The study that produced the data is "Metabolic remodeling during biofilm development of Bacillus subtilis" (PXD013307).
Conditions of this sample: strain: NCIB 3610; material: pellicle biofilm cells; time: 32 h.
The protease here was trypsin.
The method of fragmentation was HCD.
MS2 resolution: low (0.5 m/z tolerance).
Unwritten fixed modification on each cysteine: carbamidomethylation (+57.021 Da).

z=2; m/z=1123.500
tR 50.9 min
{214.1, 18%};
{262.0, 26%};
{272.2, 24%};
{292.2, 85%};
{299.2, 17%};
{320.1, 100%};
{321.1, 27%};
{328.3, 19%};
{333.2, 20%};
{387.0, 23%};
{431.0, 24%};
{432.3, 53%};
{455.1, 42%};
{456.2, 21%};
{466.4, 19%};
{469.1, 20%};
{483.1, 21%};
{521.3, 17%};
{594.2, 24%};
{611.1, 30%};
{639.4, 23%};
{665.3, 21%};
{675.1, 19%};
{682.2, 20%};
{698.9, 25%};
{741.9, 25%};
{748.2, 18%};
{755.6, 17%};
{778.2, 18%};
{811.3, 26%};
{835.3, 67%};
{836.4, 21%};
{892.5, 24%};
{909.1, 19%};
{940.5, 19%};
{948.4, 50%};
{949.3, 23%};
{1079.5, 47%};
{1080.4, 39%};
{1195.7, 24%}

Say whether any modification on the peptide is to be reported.
None to report.

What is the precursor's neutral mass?
Multiplying (m/z − 1.00728) by 2 gives a neutral mass of 2244.985 Da.

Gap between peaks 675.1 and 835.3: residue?
Peak-to-peak difference 160.2; matches cysteine (C) with carbamidomethylation, residue mass 160.0.

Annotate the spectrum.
{"262.0": "y2+ +SR", "432.3": "y4+ +GI", "675.1": "y6+ +NE", "835.3": "y7+ +C", "948.4": "y8+ +L", "1079.5": "y9+ +M", "320.1": "b3+ +FGD", "483.1": "b4+ +Y", "611.1": "b5+ +Q", "682.2": "b6+ +A", "909.1": "b8+ +QV", "594.2": "b5-NH3+", "665.3": "b6-NH3+", "292.2": "a3+", "455.1": "a4+", "836.4": "y7+ isotope", "949.3": "y8+ isotope", "1080.4": "y9+ isotope"}

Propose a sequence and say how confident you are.
FGDYQAQVEEMLCNEGISR
Confidence: 99%